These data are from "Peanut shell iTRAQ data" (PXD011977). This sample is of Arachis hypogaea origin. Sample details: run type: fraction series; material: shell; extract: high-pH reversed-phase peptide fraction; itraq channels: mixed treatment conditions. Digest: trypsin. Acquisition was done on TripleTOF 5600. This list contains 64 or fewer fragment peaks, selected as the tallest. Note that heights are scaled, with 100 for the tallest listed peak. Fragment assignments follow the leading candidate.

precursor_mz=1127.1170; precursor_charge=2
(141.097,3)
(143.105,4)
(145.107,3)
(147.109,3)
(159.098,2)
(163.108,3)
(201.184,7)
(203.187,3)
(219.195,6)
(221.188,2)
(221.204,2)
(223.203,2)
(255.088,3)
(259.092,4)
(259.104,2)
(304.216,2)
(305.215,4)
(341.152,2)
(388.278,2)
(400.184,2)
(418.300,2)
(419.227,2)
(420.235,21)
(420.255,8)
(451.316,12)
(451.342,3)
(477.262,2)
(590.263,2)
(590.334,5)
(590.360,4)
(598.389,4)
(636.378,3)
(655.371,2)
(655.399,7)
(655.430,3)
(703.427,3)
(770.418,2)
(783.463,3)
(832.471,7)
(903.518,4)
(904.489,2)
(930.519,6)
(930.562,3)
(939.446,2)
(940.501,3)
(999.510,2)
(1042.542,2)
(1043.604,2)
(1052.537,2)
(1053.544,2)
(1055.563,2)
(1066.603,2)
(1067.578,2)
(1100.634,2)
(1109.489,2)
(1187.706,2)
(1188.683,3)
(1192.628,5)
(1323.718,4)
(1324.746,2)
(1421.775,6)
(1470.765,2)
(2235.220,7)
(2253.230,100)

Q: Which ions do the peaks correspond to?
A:
- y1, 451.316
- y2, 598.389
- y3, 655.399
- y4, 783.463
- y5, 930.519
- y6, 1043.604
- y7, 1100.634
- y8, 1187.706
- y10, 1421.775
- b1, 420.235
- b2, 477.262
- b3, 590.334
- b4, 703.427
- b5, 832.471
- b6, 903.518
- b7, 1066.603
- b10, 1323.718
- b11, 1470.765
- b9-H2O, 1192.628
- precursor, 2253.230
- tag ion, 305.215

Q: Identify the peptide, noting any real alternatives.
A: [iTRAQ8plex]-N[Deamidated]GILEAYSGIFQGFK[iTRAQ8plex] - secure, 99%

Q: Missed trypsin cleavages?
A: Zero missed sites.

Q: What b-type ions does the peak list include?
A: b1, b2, b3, b4, b5, b6, b7, b10 and b11.

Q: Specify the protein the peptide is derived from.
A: Importin N-terminal domain-containing protein (Ahy_B03g064605, A0A444ZZX6), residues 845 to 859 (other genes whose proteins hold it: 4).

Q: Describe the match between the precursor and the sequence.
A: Computed m/z 1127.1224, giving -4.8 ppm error.